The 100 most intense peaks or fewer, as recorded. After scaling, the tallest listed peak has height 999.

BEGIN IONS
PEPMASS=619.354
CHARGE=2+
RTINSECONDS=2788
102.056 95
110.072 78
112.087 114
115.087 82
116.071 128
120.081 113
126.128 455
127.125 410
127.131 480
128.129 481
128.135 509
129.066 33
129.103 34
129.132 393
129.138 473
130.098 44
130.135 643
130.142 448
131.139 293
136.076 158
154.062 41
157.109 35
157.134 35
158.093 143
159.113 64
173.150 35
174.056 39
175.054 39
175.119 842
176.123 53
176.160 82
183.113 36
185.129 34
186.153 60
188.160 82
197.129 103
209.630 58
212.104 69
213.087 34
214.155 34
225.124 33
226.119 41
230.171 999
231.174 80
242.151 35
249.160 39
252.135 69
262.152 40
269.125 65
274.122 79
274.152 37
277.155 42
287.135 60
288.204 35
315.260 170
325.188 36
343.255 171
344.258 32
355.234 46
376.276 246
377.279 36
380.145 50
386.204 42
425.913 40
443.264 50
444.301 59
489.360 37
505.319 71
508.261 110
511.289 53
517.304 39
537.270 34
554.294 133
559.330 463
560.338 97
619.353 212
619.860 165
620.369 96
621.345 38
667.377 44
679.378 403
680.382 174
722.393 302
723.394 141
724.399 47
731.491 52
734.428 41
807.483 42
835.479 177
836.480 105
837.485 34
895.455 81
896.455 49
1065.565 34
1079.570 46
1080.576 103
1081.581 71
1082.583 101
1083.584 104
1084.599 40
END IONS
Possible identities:
1) [TMT6plex]-ITDYLVER - 0.99
Elemental formula: C53[13C]4H93N12[15N]O17
Monoisotopic mass: 1236.6917 Da
Backbone bonds with an ion: 6 of 7
Observed mass: 1236.693 Da
Order taken from the database: V6-E7
Peak labels: 175.119 (y(1)), 679.378 (y(5)), 895.455 (y(7)), 343.255 (b(1)), 444.301 (b(2)), 559.330 (b(3)), 722.393 (b(4)), 835.479 (b(5)), 157.109 (y(1)-H2O), 158.093 (y(1)-NH3), 287.135 (y(2)-NH3), 386.204 (y(3)-NH3), 315.260 (a(1)), 807.483 (a(5)), 619.353 (p^2+), 380.145 (TDY internal), 102.056 (imm E), 112.087 (imm R-NH3), 136.076 (imm Y), 230.171 (intact tag), 126.128 (reporter ion), 127.125 (reporter ion), 127.131 (reporter ion), 128.129 (reporter ion), 128.135 (reporter ion), 129.132 (reporter ion), 129.138 (reporter ion), 130.135 (reporter ion), 130.142 (reporter ion), 131.139 (reporter ion), 176.123 (y(1) 13C), 231.174 (intact tag 13C), 344.258 (b(1) 13C), 560.338 (b(3) 13C), 619.860 (p^2+ 13C), 680.382 (y(5) 13C), 723.394 (b(4) 13C), 724.399 (b(4) 13C2), 836.480 (b(5) 13C), 837.485 (b(5) 13C2), 896.455 (y(7) 13C)

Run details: This one is from Mus musculus. Sample conditions: strain: C57BL/6 background; material: tibialis anterior muscle; health: mixed: healthy and Duchenne muscular dystrophy models; time: 80 weeks of age; multiplexed genotypes: wild type, mdx, mdx52 (3 mice each); fraction: IEF fraction 40. Digestion enzyme: trypsin. The fragmentation method was HCD, and the measurements were made on Q Exactive.